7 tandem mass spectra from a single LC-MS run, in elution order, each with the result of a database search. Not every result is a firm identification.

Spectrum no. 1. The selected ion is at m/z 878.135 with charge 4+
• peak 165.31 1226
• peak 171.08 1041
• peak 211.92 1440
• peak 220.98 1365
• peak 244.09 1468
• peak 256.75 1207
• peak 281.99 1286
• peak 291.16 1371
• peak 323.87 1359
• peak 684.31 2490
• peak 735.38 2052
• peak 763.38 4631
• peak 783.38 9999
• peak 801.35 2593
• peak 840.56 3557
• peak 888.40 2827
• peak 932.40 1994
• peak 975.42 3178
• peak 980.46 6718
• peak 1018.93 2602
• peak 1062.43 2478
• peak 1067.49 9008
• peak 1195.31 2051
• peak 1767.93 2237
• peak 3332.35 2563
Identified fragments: b7 = 783.38, y11 = 1067.49, y10 = 980.46, y20 2+ = 975.42, y21 2+ = 1018.93, y16 2+ = 801.35, internal PGTHYQ = 684.31, y3 = 291.16
Ranked matches: {"VPGTHYQPSTSGSSSSSSSSSSSSWSTGSGSK[Carbamidomethyl]DGSK": 0.35, "something else": 0.65}

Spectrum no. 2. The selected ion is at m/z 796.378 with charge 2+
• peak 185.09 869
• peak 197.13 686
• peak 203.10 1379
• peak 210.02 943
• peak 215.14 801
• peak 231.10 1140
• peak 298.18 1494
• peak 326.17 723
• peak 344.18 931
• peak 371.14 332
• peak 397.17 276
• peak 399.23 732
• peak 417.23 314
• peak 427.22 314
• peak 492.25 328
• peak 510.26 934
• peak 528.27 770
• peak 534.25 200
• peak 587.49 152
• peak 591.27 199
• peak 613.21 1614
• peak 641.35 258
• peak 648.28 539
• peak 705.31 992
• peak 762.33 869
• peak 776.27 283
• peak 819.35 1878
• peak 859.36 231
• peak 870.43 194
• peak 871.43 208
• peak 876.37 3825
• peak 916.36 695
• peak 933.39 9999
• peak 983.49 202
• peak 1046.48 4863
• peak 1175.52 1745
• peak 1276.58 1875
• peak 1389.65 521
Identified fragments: y12 = 933.39, y13 = 1046.48, y11 = 876.37, y10 = 819.35, y15 = 1276.58, y14 = 1175.52, b3-H2O = 298.18, b2 = 203.10, internal TE = 231.10, y8 = 705.31, internal ITE = 344.18, b2-H2O = 185.09, y9 = 762.33, internal TI = 215.14, b5-H2O = 528.27, b4-H2O = 399.23, internal ITE-H2O = 326.17, y12-NH3 = 916.36, internal TI-H2O = 197.13, y7 = 648.28, y16 = 1389.65, b4 = 417.23, b6-H2O = 641.35, b12-H2O = 983.49, y5 = 534.25, y6 = 591.27
Ranked matches: {"TTITELGGGGGGGGGGM[Carbamidomethyl]R": 0.70, "something else": 0.30}

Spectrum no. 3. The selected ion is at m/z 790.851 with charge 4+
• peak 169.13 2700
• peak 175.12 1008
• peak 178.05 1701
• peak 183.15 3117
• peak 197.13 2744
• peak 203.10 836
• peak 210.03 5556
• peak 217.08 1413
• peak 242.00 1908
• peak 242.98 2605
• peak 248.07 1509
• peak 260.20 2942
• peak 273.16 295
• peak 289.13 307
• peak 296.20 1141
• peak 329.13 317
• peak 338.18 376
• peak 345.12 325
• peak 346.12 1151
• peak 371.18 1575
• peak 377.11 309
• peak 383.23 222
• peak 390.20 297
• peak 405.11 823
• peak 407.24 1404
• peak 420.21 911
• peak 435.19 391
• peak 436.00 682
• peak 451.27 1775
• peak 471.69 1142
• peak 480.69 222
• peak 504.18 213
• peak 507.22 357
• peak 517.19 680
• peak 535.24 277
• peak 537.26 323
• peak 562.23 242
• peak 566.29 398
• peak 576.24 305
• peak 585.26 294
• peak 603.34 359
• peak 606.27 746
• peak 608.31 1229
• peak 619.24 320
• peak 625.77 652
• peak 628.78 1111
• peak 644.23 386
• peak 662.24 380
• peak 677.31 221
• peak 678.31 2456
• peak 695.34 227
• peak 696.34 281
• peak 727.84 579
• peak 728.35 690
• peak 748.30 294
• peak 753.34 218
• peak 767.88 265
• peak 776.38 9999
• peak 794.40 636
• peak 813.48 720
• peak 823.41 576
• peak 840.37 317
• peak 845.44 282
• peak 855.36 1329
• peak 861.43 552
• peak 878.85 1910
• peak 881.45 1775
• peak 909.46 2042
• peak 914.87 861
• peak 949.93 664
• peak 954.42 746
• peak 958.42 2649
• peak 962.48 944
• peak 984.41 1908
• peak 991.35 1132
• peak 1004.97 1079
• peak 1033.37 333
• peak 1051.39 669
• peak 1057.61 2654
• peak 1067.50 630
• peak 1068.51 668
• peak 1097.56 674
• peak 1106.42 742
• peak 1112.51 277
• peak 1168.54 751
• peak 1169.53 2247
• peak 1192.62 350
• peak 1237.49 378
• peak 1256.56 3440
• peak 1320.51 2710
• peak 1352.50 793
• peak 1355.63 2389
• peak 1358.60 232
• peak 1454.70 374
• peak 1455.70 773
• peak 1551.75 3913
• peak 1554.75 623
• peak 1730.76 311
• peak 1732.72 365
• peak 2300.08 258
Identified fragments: y13 2+ = 776.38, y13 = 1551.75, y10 = 1256.56, y11 2+ = 678.31, y11 = 1355.63, y9 = 1169.53, y7 = 984.41, y3 = 451.27, y15 2+ = 881.45, internal C[Carbamidomethyl]PI = 371.18, a2 = 217.08, y6 = 855.36, internal PVV = 296.20, y10 2+ = 628.78, y17 2+ = 1004.97, y1 = 175.12, b3 = 405.11, y12 isotope = 1455.70, y12 2+ isotope = 728.35, b8-H2O 2+ = 517.19, b8 = 1051.39, y12 2+ = 727.84, y4 = 566.29, b5-H2O = 644.23, b5 = 662.24, b10 = 1237.49, y2 = 338.18, y12 = 1454.70, b8-H2O = 1033.37, internal SC[Carbamidomethyl]P = 345.12, b10 2+ = 619.24, a3 = 377.11, internal SGK = 273.16, y9 2+ = 585.26, y8 = 1112.51, y5 = 695.34, internal PVVS = 383.23
Ranked matches: {"DEC[Carbamidomethyl]KEQC[Carbamidomethyl]TVSC[Carbamidomethyl]PIPVVSGKEC[Carbamidomethyl]EDIYR via the M+2 peak": 0.99}
Modifications: carbamidomethylation on C3, carbamidomethylation on C7, carbamidomethylation on C11 and carbamidomethylation on C21; Theoretical neutral mass: 3157.3825 Da; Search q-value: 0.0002

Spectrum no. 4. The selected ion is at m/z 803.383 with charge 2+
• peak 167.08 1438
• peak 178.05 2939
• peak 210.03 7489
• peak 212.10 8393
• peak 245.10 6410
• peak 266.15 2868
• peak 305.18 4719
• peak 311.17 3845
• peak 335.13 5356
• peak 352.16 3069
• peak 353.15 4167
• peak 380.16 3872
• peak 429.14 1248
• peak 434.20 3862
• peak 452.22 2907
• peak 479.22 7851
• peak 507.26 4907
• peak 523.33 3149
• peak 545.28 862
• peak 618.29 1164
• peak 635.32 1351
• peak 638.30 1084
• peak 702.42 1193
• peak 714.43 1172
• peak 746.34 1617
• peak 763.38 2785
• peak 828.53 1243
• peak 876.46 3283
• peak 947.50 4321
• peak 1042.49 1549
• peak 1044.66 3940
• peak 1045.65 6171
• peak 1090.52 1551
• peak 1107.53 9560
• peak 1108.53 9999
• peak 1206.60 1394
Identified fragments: y10 isotope = 1108.53, y10 = 1107.53, b5-H2O = 479.22, y5 = 507.26, y3 = 305.18, y9 = 947.50, b4-H2O = 380.16, internal PNV = 311.17, y8 = 876.46, y7 = 763.38, y7-NH3 = 746.34, y11 = 1206.60, y6 = 635.32, y6-NH3 = 618.29
Ranked matches: {"EGPNVC[Carbamidomethyl]ALQQAMGTK via the M+2 peak": 0.99}
Modifications: carbamidomethylation on C6; Theoretical neutral mass: 1602.7494 Da; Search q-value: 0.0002

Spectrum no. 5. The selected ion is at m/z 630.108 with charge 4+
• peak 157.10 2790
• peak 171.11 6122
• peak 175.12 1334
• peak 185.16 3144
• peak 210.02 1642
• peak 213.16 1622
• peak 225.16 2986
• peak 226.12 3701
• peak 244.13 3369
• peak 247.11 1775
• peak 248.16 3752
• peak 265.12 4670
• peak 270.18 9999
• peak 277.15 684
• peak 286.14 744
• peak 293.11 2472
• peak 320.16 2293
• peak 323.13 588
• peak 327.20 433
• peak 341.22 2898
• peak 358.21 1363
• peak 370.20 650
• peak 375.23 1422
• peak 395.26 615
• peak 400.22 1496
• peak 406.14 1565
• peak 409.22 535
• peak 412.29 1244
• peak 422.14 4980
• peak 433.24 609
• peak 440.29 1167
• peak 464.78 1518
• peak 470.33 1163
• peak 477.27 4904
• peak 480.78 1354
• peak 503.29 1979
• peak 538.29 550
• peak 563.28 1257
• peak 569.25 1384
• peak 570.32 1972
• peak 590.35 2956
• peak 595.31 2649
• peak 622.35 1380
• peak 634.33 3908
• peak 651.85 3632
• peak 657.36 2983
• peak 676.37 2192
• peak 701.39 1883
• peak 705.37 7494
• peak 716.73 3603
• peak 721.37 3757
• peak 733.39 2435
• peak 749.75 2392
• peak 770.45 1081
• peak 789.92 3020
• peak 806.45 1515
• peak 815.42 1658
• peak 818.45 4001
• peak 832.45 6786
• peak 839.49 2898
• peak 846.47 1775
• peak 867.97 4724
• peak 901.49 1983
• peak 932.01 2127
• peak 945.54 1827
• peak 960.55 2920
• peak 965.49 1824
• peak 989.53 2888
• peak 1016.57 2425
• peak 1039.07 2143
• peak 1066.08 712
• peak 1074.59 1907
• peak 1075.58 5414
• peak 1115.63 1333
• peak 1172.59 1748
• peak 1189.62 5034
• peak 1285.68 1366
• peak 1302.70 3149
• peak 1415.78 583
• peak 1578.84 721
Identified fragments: b3 = 270.18, y7 = 832.45, internal GL = 171.11, y9 = 1075.58, y10 = 1189.62, y4 = 477.27, y15 2+ = 867.97, y2 = 248.16, y11 2+ = 651.85, y19 3+ = 716.73, internal DK = 244.13, y11 = 1302.70, internal LV-CO = 185.16, y13 2+ = 789.92, y5 = 590.35, y8 = 960.55, internal ILN = 341.22, b9 = 839.49, y17 2+ = 989.53, b2 = 157.10, y10 2+ = 595.31, y20 3+ = 749.75, internal GVY = 320.16, y18 2+ = 1039.07, y16 2+ = 932.01, y19 2+ = 1074.59, y6-NH3 = 701.39, y10-NH3 = 1172.59, y7-NH3 = 815.42, internal LV = 213.16, y22 3+ = 806.45, internal VDKG = 400.22, y11-NH3 = 1285.68, y3-H2O = 358.21, y8 2+ = 480.78, a5 = 412.29, b5 = 440.29, internal AVD = 286.14, y13 = 1578.84, y19-NH3 2+ = 1066.08, internal YI = 277.15, internal GVYI = 433.24, y12 = 1415.78, y9 2+ = 538.29
Ranked matches: {"VGLVAVDKGVYILNDKNQLTQTK via the M+1 peak": 0.99}
Modifications: none; Theoretical neutral mass: 2515.4010 Da; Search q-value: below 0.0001

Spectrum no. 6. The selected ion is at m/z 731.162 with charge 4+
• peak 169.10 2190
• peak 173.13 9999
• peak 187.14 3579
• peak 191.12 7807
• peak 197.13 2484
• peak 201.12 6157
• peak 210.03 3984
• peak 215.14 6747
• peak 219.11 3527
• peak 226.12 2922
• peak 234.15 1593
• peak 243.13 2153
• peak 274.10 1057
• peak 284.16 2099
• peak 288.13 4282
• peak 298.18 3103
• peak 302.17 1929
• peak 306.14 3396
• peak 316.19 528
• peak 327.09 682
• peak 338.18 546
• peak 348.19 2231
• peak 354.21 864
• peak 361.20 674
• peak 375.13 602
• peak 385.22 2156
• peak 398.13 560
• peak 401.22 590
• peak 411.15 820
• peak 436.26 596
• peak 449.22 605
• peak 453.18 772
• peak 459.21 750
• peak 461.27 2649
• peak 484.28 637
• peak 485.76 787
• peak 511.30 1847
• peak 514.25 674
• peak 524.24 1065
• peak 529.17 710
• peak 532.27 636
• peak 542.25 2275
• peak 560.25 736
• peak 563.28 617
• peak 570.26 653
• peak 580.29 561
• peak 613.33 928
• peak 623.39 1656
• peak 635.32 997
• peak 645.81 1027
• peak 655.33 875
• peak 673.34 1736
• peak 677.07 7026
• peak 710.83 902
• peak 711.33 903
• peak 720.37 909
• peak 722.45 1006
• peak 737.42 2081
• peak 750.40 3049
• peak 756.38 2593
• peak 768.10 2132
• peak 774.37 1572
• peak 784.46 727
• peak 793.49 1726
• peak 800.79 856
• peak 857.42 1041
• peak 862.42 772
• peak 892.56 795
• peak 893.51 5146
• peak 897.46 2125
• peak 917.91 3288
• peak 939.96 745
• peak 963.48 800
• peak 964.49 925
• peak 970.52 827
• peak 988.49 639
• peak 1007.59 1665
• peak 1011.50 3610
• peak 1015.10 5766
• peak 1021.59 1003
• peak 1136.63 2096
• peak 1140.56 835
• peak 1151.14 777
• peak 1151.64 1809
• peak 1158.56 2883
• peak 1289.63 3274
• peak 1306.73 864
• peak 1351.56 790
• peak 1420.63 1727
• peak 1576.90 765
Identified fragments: a2 = 191.12, y8 = 893.51, b3-H2O = 288.13, b2 = 219.11, b3 = 306.14, internal PGA = 226.12, y4 = 461.27, y3 = 348.19, y10 = 1136.63, y6 = 737.42, internal SLT = 302.17, y9 2+ = 511.30, y23 2+ isotope = 1151.64, y2 = 234.15, internal TGD = 274.10, y9 = 1021.59, internal PGAK = 354.21, y12 = 1306.73, y24 3+ = 800.79, y23 2+ = 1151.14, y12 3+ = 436.26, b4-H2O = 401.22
Ranked matches: {"AFSLTVTGDPGAKVGLVAVDKGVYILNSK via the M+2 peak": 0.90}
Modifications: none; Theoretical neutral mass: 2918.6117 Da; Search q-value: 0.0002

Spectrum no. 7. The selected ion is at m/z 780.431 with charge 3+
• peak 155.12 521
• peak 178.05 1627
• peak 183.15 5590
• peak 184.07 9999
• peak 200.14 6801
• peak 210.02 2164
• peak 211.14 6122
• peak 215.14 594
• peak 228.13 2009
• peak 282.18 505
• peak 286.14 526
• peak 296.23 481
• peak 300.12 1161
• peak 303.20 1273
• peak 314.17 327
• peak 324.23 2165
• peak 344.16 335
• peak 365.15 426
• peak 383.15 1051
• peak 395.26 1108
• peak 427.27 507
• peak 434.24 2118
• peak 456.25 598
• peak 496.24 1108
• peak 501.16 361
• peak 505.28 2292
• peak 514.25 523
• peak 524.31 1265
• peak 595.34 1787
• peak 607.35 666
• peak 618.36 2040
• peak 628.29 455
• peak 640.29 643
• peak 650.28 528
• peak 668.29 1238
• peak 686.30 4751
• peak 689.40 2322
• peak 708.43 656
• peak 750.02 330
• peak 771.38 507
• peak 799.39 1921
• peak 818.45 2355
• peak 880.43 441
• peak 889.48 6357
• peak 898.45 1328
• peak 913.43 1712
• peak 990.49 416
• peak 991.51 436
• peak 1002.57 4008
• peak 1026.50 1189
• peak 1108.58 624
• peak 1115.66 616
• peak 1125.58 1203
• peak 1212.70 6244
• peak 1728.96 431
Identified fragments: a2 = 200.14, b2 = 228.13, b14 2+ = 799.39, b8 = 898.45, b9 = 1026.50, b4 = 456.25, b8-H2O = 880.43
Ranked matches: {"LNDLEEALQQAKEDLARLLR via the M+1 peak": 0.60, "something else": 0.40}

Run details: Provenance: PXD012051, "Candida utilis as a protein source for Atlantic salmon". Source organism: Salmo salar. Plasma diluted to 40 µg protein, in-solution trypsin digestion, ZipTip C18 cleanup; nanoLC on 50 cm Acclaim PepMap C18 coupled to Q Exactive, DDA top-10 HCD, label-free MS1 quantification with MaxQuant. Recorded for this sample: material: blood plasma. Enzyme used for proteolysis: trypsin. Spectrometer: Q Exactive.